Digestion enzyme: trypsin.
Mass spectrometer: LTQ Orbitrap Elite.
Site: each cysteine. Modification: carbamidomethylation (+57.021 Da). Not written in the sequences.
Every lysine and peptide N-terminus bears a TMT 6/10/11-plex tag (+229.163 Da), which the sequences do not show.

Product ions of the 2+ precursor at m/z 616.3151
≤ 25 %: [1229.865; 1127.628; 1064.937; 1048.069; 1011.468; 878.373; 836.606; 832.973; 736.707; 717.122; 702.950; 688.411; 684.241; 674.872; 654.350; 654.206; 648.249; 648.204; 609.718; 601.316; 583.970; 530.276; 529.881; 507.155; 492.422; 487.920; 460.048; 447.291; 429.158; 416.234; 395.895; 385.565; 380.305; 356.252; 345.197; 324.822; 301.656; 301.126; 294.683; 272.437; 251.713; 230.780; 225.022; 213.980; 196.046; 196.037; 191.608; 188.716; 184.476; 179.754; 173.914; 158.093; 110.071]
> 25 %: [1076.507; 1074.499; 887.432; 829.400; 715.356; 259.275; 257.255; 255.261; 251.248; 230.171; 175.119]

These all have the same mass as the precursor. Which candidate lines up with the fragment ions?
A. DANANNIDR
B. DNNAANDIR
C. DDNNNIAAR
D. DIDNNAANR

Answer: A

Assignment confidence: confident, 99%
Annotated peaks:
y1-NH3 158.093
y1 175.119
cleaved tag 230.171
b1 345.197
b2 416.234
b3 530.276
b4 601.316
b5 715.356
b6 829.400
y8 887.432